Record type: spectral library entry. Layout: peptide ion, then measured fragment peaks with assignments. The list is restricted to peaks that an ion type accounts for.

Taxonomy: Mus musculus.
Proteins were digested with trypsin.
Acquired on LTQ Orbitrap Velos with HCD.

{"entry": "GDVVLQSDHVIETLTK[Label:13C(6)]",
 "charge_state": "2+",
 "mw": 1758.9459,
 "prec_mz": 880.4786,
 "peakList": {"101.072": [61, "immonium Q"],"110.072": [148, "immonium H"],"135.123": [172, "y1-H2O"],"136.106": [54, "y1-NH3"],"153.133": [206, "y1"],"187.145": [42, "internal TL-CO"],"197.128": [43, "internal TL-H2O"],"215.139": [47, "internal TL"],"216.099": [43, "internal QS"],"242.149": [47, "internal LQ"],"244.129": [72, "a3"],"254.181": [369, "y2"],"272.124": [999, "b3"],"343.197": [198, "a4"],"371.194": [403, "b4"],"456.280": [52, "a5"],"468.313": [124, "y4"],"484.276": [151, "b5"],"597.351": [159, "y5"],"630.337": [47, "y11-NH3²⁺"],"695.385": [170, "y12²⁺"],"710.438": [161, "y6"],"946.570": [170, "y8"],"1061.574": [54, "y9"],"1148.630": [231, "y10"],"1163.614": [54, "b11"],"1259.657": [128, "y11-NH3"],"1276.677": [81, "y11"],"1389.756": [155, "y12"]}}
Confidence: near certain, 99%

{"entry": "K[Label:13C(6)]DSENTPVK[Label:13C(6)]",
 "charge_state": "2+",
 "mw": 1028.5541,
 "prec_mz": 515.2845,
 "peakList": {"102.055": [50, "immonium E"],"135.123": [999, "y1-H2O"],"136.106": [381, "y1-NH3"],"153.133": [623, "y1"],"232.140": [119, "b2-H2O"],"233.123": [118, "b2-NH3"],"250.149": [50, "b2"],"252.202": [84, "y2"],"349.254": [617, "y3"],"450.302": [92, "y4"],"506.771": [254, "p-NH3²⁺"],"564.346": [80, "y5"],"663.305": [226, "b6-H2O"],"664.289": [130, "b6-NH3"],"681.313": [236, "b6"],"693.385": [51, "y6"],"780.418": [361, "y7"],"877.436": [112, "b8"],"895.445": [606, "y8"]}}
Confidence: near certain, 99%

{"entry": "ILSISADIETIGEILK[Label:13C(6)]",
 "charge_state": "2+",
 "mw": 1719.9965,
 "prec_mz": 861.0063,
 "peakList": {"131.081": [46, "internal SA-CO"],"135.123": [51, "y1-H2O"],"153.133": [142, "y1"],"159.075": [41, "internal SA"],"173.129": [523, "internal LS-CO"],"199.180": [999, "a2"],"201.124": [593, "internal LS"],"227.175": [773, "b2"],"243.135": [50, "internal IE"],"248.205": [45, "y2-H2O"],"266.217": [190, "y2"],"270.146": [66, "internal SIS-H2O"],"272.160": [49, "internal ISA"],"274.104": [148, "internal SAD"],"288.156": [152, "internal SIS"],"296.197": [895, "b3-H2O"],"300.155": [66, "internal ADI"],"314.207": [655, "b3"],"359.194": [42, "internal SISA"],"379.303": [53, "y3"],"387.189": [67, "internal ISAD"],"409.282": [59, "b4-H2O"],"508.343": [55, "y4"],"565.368": [434, "y5"],"678.447": [153, "y6"],"779.497": [254, "y7"],"890.524": [56, "y8-H2O"],"908.531": [351, "y8"],"1021.619": [205, "y9"],"1136.646": [263, "y10"],"1207.680": [198, "y11"],"1294.716": [586, "y12"],"1494.822": [209, "y14"]}}
Confidence: near certain, 99%

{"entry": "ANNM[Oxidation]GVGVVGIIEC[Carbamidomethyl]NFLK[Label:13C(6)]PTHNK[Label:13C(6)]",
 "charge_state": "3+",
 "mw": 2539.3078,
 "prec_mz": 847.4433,
 "peakList": {"110.072": [270, "immonium H"],"120.081": [126, "immonium F"],"135.123": [241, "y1-H2O"],"169.061": [70, "b2-NH3"],"186.088": [386, "b2"],"214.119": [99, "internal GVG"],"262.086": [240, "internal NM[Oxidation]"],"267.176": [244, "y2"],"270.181": [105, "internal VGI"],"283.103": [101, "b3-NH3"],"300.131": [301, "b3"],"313.186": [316, "internal GVGV"],"319.107": [96, "internal NM[Oxidation]G"],"336.168": [73, "internal PTH"],"404.234": [80, "y3"],"584.328": [235, "y5-H2O"],"585.314": [95, "y5-NH3"],"602.337": [999, "y5"],"700.362": [93, "y11²⁺"],"736.449": [340, "y6"],"756.901": [258, "y12²⁺"],"841.960": [237, "y14²⁺"],"842.456": [366, "y14²⁺ M+1"],"849.531": [130, "y7"],"882.962": [82, "y15-NH3²⁺"],"891.495": [679, "y15²⁺"],"961.024": [84, "y17-NH3²⁺"],"969.537": [725, "y17²⁺"],"1047.573": [106, "y19²⁺"],"1110.625": [96, "y9"],"1270.663": [206, "b13"],"1399.714": [284, "y11"],"1512.802": [239, "y12"],"1682.900": [103, "y14"]}}
Confidence: near certain, 99%